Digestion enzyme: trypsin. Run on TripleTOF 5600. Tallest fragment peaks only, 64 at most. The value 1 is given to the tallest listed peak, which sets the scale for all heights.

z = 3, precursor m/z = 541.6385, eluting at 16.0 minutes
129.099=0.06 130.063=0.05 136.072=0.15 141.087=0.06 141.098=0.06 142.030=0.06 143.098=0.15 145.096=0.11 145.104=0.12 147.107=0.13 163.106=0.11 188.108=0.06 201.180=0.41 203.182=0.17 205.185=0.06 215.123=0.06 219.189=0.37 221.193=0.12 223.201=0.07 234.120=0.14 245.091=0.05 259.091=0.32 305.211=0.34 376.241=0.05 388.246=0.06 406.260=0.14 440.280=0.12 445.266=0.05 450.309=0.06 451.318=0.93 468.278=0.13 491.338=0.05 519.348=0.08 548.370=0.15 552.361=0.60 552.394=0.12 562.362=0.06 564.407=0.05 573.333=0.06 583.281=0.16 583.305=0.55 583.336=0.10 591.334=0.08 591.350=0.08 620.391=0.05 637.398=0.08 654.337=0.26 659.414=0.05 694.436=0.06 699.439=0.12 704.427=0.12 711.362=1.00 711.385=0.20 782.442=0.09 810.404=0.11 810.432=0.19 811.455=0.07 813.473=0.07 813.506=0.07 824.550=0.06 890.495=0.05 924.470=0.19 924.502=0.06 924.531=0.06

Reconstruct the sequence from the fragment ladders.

Precursor (3+) at m/z 541.6385: neutral mass 1621.894 Da.

y series, C-terminal end first, starting from the mass of water plus a proton (19.018):
y1 451.318: +432.300 = K(+304.21)
y2 552.361: +101.043 = T
y3 699.439: +147.078 = F
y4 813.473: +114.034 = N
The whole peptide (MH+) lies 809.43 above the last y ion, matching an open gap

Here is the b series, read from the N-terminus and starting from a proton (1.007):
b1 468.278: +467.271 = Y with the terminal +304.21
b2 583.305: +115.027 = a mass that would fit D
b3 654.337: +71.032 = A
b4 711.362: +57.025 = G
b5 810.432: +99.070 = V
b6 924.470: +114.038 = N
What remains between the final b ion and the whole peptide (MH+, less water)? 680.42 = an open gap

The steps fix [iTRAQ8plex]-Y(115.027 Da)AGVNFTK[iTRAQ8plex], where a mass stands for residues that they leave open.

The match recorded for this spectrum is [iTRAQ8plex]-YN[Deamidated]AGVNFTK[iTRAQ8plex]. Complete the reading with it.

Gap 115.027 -> N[Deamidated] (115.027)
Total: 1621.893 Da calculated, 1621.894 Da from the precursor.

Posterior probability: 99%
Peak identities:
305.211: intact tag
440.280: a1
451.318: y1
468.278: b1
552.361: y2
583.305: b2
654.337: b3
699.439: y3
711.362: b4
810.432: b5
813.473: y4
924.470: b6